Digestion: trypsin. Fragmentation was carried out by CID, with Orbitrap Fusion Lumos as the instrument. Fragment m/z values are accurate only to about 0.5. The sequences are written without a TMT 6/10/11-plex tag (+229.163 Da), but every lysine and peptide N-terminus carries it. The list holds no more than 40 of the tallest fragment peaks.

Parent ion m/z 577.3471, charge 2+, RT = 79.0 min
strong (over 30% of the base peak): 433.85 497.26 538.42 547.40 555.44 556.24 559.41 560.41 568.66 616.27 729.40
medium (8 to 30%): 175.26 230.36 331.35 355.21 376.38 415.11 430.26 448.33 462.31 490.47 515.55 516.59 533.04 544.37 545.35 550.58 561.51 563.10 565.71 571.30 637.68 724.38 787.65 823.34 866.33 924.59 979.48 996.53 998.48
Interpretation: TVGELHLR [secure]
PTMs: only the fixed ones
Precursor mass error: -1.9 ppm
Share of listed intensity explained: 40%
Bond coverage: 6 of 7
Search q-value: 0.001
Residues the ladder does not order: G3-E4
Fragment ions: {"parent-18(2+)": 568.66, "y_4": 538.42, "b_4": 616.27, "b_6(2+)": 433.85, "b_5": 729.40, "b_7(2+)": 490.47, "y_6": 724.38, "b_6": 866.33, "y_7": 823.34, "b_7": 979.48, "b_1": 331.35, "b_2": 430.26, "y_1": 175.26}